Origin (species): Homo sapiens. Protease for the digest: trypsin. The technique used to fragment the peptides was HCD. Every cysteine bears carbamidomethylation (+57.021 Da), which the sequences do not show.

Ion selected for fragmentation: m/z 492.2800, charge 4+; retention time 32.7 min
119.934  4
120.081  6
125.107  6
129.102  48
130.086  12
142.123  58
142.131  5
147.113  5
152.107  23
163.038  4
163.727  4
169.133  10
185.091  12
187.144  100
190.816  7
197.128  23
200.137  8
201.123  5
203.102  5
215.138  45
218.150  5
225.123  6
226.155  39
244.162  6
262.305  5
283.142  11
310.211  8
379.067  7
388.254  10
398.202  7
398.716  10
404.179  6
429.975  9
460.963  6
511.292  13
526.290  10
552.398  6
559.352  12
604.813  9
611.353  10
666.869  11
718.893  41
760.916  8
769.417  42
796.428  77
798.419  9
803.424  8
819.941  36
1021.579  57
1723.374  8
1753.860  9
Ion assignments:
| m/z | ion |
|---|---|
| 129.102 | y1-H2O |
| 130.086 | y1-NH3 |
| 147.113 | y1 |
| 185.091 | PS internal |
| 187.144 | a2 |
| 197.128 | b2-H2O |
| 200.137 | y2-H2O |
| 201.123 | y2-NH3 |
| 203.102 | TT internal |
| 215.138 | b2 |
| 218.150 | y2 |
| 226.155 | PK internal |
| 310.211 | b3-H2O |
| 388.254 | y4 |
| 398.716 | y8 2+ |
| 404.179 | TSQS internal |
| 511.292 | y10 2+ |
| 611.353 | y12 2+ |
| 666.869 | y13-NH3 2+ |
| 718.893 | y14 2+ |
| 769.417 | y15 2+ |
| 796.428 | y8 |
| 819.941 | y16 2+ |
| 1021.579 | y10 |
ID: LTLTTSQSLPKPSSHGLAK
Confidence in the match: almost certain
Lower-ranked matches: nothing close
Formula: C86H148N24O28; Matched intensity: 71%; Species: Homo sapiens; Order taken from the database: L1-T2, S6-Q7, S8-L9, P10-K11, P12-H15, G16-L17